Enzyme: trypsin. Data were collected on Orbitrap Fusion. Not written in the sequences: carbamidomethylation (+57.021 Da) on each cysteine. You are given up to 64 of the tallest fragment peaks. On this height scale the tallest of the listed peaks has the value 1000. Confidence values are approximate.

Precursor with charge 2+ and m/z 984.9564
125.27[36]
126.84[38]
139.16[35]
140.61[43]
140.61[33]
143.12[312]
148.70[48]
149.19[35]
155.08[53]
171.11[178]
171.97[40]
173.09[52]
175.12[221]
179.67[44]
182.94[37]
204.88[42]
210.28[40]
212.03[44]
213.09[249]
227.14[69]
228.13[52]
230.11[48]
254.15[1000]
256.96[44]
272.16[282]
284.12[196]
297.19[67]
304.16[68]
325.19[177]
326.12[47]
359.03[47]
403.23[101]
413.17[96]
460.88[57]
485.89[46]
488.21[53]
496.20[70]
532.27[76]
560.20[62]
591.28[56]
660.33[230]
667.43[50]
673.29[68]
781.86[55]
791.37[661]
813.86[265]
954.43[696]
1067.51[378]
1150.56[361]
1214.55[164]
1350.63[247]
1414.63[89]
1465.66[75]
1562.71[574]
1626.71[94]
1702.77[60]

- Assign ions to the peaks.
  175.12 [y1 +R], 304.16 [y2 +E], 403.23 [y3 +V], 532.27 [y4 +E], 660.33 [y5 +Q], 791.37 [y6 +M], 954.43 [y7 +Y], 1067.51 [y8 +L], 1214.55 [y9 +M[Oxidation]], 1414.63 [y11 +AE], 1626.71 [y13 +PD], 813.86 [y13++], 171.11 [b2 +GL], 272.16 [b3 +T], 1150.56 [y9-CH4SO], 1350.63 [y11-CH4SO], 1465.66 [y12-CH4SO], 1562.71 [y13-CH4SO], 781.86 [y13-CH4SO++], 254.15 [b3-H2O], 325.19 [b4-H2O], 143.12 [a2], 155.08 [internal TA-H2O], 173.09 [internal TA], 213.09 [internal PD], 284.12 [internal APD], 413.17 [internal PDAE], 488.21 [internal MQEV], 560.20 [internal PDAEM[Oxidation]], 673.29 [internal PDAEM[Oxidation]L]

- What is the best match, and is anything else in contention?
  GLTAPDAEM[Oxidation]LYMQEVER (secure, 99%)

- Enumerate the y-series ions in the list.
  y1, y2, y3, y4, y5, y6, y7, y8, y9, y11 and y13.

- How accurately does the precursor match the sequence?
  The theoretical value, m/z 984.9557, yields a relative error of +0.7 ppm.